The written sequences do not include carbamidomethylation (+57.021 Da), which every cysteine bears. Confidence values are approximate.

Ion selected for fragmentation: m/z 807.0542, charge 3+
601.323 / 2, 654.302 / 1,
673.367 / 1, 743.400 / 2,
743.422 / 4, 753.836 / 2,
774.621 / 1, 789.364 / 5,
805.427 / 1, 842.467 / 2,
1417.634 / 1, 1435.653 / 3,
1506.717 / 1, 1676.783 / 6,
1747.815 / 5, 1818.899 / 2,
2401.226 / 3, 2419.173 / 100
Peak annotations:
601.323 y5
743.400 y7 +AA
842.467 y8 +V
1435.653 b14
753.836 b15++ +A
789.364 b16++ +A
1676.783 b17 +V
1747.815 b18 +A
673.367 b7-NH3
1417.634 b14-H2O
2419.173 precursor
Peptide call: SASSTKKDGEEGEEAAVAAPEEVK (uncertain)
Measured neutral mass: 2418.141 Da

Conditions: The sample originates from Arabidopsis thaliana. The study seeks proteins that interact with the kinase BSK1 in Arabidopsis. The peptides result from digestion with trypsin. Measured on timsTOF Pro (CID).